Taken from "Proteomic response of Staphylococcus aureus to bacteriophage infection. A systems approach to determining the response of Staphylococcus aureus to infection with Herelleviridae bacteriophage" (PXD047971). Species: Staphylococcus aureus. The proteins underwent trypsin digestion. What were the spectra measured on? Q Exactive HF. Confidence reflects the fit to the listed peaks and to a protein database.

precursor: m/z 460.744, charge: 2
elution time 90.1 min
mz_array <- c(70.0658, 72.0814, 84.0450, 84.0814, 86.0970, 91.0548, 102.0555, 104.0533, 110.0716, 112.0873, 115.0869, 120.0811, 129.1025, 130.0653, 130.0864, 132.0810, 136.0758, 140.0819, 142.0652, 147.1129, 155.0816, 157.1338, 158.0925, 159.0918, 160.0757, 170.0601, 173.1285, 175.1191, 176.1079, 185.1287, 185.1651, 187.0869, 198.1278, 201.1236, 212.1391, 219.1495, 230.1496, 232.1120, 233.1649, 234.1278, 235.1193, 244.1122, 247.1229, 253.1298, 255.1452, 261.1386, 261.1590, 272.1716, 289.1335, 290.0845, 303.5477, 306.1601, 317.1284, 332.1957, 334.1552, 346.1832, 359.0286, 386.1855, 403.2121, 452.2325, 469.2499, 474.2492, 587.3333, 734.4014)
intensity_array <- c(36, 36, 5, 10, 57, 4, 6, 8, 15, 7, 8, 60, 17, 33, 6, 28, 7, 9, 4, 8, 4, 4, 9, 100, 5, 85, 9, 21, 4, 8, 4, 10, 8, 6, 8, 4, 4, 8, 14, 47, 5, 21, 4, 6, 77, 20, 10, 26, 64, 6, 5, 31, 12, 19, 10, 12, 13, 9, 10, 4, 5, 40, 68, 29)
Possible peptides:
1) WFLAMPR (prob. 0.99)
Mods: none
Formula: C45H65N11O8S
Monoisotopic mass: 919.4738 Da
Cleavages seen: 6 of 6
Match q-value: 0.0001
Stretches of unproven order: none
Annotation: imm(P) (70.0658), imm(L/I) (86.0970), imm(M) (104.0533), imm(R-NH3) (112.0873), imm(F) (120.0811), internal-LA-CO (157.1338), y1-NH3 (158.0925), imm(W) (159.0918), y1 (175.1191), internal-LA (185.1287), internal-FL-CO (233.1649), y2-NH3 (255.1452), internal-FL (261.1590), y2 (272.1716), a2 (306.1601), internal-FLA (332.1957), b2 (334.1552), y3-NH3 (386.1855), y3 (403.2121), p-NH3 2+ (452.2325), y4 (474.2492), y5 (587.3333), y6 (734.4014)